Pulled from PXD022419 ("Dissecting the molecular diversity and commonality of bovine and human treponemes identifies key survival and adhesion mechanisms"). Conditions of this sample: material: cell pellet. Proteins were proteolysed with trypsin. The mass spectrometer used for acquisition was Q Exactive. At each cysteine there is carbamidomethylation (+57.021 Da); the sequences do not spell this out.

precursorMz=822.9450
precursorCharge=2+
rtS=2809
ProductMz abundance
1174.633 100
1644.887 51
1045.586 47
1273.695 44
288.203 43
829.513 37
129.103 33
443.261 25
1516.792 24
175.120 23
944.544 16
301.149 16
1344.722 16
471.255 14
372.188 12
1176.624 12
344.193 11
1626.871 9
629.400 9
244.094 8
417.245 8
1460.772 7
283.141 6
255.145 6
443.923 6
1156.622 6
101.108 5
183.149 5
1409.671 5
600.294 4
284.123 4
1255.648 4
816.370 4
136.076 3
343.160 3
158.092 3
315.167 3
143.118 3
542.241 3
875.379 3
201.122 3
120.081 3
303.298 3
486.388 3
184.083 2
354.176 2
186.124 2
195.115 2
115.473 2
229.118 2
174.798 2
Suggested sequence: KGDAVETDTVLVEIR
Match probability: 0.99
Modified residues: none
Error: +1.5 ppm
Share of listed intensity explained: 82%
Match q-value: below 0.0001
Protein match: Biotin/lipoyl-binding protein (gcdC, A0A0B7GRN3)
Position in protein: 120-134
Order taken from the database: T9-V10, L11-V12
Matched peaks:
- a1, 101.11
- y1-NH3, 158.09
- y1, 175.12
- b2, 186.12
- int TV, 201.12
- int VE, 229.12
- int GDA, 244.09
- b3-H2O, 283.14
- b3-NH3, 284.12
- y2, 288.20
- b3, 301.15
- int GDAV, 343.16
- a4, 344.19
- b4-H2O, 354.18
- b4, 372.19
- y3, 417.25
- a5, 443.26
- b5, 471.26
- b6, 600.29
- y5, 629.40
- b8, 816.37
- y7, 829.51
- y8, 944.54
- y9, 1045.59
- y10-H2O, 1156.62
- y10, 1174.63
- y11, 1273.70
- y12, 1344.72
- y14, 1516.79
- prec, 1644.89